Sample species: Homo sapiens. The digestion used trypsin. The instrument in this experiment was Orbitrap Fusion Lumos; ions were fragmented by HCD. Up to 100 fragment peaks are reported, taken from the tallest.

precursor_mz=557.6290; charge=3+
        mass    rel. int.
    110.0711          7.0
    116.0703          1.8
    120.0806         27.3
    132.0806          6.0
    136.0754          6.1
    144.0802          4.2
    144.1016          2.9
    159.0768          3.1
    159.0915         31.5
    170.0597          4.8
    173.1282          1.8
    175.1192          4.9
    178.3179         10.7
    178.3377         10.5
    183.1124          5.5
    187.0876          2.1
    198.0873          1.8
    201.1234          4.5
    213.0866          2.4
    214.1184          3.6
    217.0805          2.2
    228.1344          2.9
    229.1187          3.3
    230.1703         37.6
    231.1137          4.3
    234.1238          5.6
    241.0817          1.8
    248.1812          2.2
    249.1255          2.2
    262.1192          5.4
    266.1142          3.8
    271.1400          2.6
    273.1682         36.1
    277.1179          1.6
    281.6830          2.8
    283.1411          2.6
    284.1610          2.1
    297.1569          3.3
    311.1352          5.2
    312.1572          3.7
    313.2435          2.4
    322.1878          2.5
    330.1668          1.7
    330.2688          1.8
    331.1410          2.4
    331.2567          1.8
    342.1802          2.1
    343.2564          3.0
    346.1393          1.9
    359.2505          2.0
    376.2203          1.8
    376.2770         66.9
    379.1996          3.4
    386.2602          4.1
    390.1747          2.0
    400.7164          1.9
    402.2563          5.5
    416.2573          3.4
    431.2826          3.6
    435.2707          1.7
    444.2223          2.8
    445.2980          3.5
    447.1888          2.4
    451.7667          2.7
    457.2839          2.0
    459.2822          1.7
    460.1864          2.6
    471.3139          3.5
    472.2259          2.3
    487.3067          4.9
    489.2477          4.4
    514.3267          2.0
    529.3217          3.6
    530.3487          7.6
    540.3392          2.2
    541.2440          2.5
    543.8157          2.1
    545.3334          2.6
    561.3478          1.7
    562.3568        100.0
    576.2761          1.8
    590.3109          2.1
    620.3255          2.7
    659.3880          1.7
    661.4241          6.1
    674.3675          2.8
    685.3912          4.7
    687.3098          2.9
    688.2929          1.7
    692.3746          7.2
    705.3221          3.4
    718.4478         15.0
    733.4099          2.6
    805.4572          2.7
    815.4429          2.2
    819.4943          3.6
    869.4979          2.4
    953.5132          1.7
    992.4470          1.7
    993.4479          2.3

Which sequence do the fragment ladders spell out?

Precursor m/z = 557.6290, charge = 3+, neutral mass = 1669.865 Da.

y series, read from the C-terminus, starting from water plus a proton (19.018):
y1 376.2770: +357.2592 = K(+229.16)
y2 562.3568: +186.0798 = W
y3 661.4241: +99.0673 = V
y4 718.4478: +57.0237 = G
y5 819.4943: +101.0465 = T
From: last y ion; to: whole peptide (MH+); difference: 851.38 = a gap (residues unknown)

b fragments, read from the N-terminus, starting with one proton (1.007):
b? 228.1344: +227.1271 = a mass that would fit A + R, or L/I + N, or Q + V
b? 342.1802: +114.0458 = N
b? 489.2477: +147.0675 = F
b? 576.2761: +87.0284 = S
b? 705.3221: +129.0460 = E

Across the two ladders, b 705.3221 to the complement of y 819.4943: 147.06 = F

Combined: <gap 227.1271>NFSEFTGVWK(tmt). These steps give only the mass of each gap.

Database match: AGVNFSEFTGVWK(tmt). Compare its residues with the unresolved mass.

AGV accounts for the 227.1271 gap (calc. 227.127).
The peptide's calculated mass is 1669.867 Da.

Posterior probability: 99%
Identified fragments:
* 120.0806 = F immonium
* 159.0768 = int. TG
* 159.0915 = W immonium
* 214.1184 = int. VN
* 217.0805 = int. SE
* 228.1344 = b3
* 230.1703 = cleaved tag
* 231.1137 = int. FT-H2O
* 234.1238 = int. NF-CO
* 249.1255 = int. FT
* 262.1192 = int. NF
* 271.1400 = int. GVN
* 273.1682 = y2-NH3++
* 277.1179 = int. EF
* 281.6830 = y2++
* 342.1802 = b4
* 359.2505 = y1-NH3
* 376.2770 = y1
* 444.2223 = int. TGVW
* 489.2477 = b5
* 545.3334 = y2-NH3
* 562.3568 = y2
* 576.2761 = b6
* 661.4241 = y3
* 687.3098 = b7-H2O
* 688.2929 = b7-NH3
* 705.3221 = b7
* 718.4478 = y4
* 819.4943 = y5
* 992.4470 = b10-H2O